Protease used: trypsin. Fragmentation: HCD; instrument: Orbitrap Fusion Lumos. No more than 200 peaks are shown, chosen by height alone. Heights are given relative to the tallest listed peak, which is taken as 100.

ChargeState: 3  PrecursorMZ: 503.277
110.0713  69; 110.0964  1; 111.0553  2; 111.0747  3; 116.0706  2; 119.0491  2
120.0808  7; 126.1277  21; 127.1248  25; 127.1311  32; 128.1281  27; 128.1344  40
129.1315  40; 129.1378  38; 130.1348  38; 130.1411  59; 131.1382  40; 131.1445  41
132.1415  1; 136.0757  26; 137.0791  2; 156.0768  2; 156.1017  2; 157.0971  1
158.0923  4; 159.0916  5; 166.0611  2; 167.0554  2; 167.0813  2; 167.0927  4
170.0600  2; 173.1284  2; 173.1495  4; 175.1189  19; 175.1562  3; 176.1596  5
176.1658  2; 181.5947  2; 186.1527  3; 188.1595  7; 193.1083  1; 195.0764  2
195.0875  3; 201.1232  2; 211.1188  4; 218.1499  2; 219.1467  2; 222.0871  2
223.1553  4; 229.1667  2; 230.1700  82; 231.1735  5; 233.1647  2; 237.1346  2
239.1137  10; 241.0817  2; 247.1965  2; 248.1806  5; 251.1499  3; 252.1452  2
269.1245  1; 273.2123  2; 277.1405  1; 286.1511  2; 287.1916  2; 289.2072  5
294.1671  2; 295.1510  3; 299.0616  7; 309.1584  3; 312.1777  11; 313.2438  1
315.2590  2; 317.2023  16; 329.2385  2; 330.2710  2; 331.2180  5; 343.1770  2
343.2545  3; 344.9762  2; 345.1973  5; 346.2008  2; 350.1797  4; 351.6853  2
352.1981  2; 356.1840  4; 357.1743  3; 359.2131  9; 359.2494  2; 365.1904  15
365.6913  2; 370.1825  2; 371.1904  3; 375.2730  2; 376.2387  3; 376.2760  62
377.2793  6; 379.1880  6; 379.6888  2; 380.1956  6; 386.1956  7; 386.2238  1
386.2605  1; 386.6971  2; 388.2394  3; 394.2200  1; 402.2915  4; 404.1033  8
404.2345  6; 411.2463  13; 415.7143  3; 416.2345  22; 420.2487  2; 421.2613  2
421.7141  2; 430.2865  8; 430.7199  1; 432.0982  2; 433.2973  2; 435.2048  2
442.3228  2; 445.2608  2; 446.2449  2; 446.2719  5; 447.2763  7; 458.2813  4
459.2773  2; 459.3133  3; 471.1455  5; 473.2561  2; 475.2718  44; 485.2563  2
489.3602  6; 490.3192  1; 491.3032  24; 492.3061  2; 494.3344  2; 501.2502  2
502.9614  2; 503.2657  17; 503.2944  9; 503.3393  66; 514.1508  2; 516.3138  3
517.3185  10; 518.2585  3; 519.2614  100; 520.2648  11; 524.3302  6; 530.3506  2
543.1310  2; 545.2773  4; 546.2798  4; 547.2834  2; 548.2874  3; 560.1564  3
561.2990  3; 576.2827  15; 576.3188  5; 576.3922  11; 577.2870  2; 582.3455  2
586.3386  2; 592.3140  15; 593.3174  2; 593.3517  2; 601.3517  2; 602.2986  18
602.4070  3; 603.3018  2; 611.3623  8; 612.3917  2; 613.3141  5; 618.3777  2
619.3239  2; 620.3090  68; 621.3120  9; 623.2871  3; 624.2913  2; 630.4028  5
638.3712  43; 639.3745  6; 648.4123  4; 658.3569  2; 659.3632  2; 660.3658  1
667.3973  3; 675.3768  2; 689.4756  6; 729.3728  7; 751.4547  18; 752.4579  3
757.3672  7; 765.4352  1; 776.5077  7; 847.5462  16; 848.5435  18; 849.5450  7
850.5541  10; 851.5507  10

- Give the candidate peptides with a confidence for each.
  [+229.1629]-SSDTHLFDK[+229.1629]
Probability: 99%

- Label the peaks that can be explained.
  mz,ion
376.2760,y1 +K[+229.1629]
491.3032,y2 +D
638.3712,y3 +F
751.4547,y4 +L
317.2023,b1 +[+229.1629]-S
404.2345,b2 +S
519.2614,b3 +D
620.3090,b4 +T
757.3672,b5 +H
379.1880,b5^2
359.2494,y1-NH3
386.2238,b2-H2O
501.2502,b3-H2O
602.2986,b4-H2O
370.1825,b5-H2O^2
289.2072,a1
592.3140,a4
729.3728,a5
211.1188,internal-TH-CO
223.1553,internal-HL-CO
239.1137,internal-TH
251.1499,internal-HL
352.1981,internal-THL
110.0713,imm. H
120.0808,imm. F
230.1700,tag ion
126.1277,reporter
127.1248,reporter
127.1311,reporter
128.1281,reporter
128.1344,reporter
129.1315,reporter
129.1378,reporter
130.1348,reporter
130.1411,reporter
131.1382,reporter
131.1445,reporter
111.0747,imm. H isotope
132.1415,reporter isotope
231.1735,tag ion isotope
377.2793,y1 isotope
379.6888,b5^2 isotope
492.3061,y2 isotope
520.2648,b3 isotope
593.3174,a4 isotope
603.3018,b4-H2O isotope
621.3120,b4 isotope
639.3745,y3 isotope
752.4579,y4 isotope

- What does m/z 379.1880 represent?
  The peak at m/z 379.1880 belongs to b5^2, i.e. the first 5 residues (SSDTH), charge 2+.